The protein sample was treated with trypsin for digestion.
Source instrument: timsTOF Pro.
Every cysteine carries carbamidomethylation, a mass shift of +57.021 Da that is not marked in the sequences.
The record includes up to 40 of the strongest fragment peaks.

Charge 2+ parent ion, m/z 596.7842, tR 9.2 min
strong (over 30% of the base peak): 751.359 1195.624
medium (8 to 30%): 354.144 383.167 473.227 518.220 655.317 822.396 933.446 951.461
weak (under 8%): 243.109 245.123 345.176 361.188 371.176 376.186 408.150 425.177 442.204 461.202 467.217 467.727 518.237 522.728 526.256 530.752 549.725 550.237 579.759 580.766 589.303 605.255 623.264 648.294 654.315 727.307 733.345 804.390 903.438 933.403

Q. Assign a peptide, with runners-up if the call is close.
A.
* NQQAPGAYESK	99%

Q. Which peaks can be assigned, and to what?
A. 243.109 = b2, 345.176 = y3-H2O, 354.144 = b3-NH3, 376.186 = y7++, 425.177 = b4-NH3, 442.204 = b4, 467.217 = y9-NH3++, 526.256 = y4, 530.752 = y10-H2O++, 605.255 = internal-PGAYES, 654.315 = y6, 733.345 = y7-H2O, 751.359 = y7, 804.390 = y8-H2O, 822.396 = y8, 933.446 = y9-NH3

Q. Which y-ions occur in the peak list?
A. y4, y6, y7 and y8.

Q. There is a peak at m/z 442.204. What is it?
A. You are looking at b4 at m/z 442.204, which corresponds to the first 4 residues (NQQA), charge 1+.

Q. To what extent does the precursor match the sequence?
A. The theoretical m/z is 596.7833, which gives an error of +1.5 ppm.

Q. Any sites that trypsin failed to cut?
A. The peptide contains none.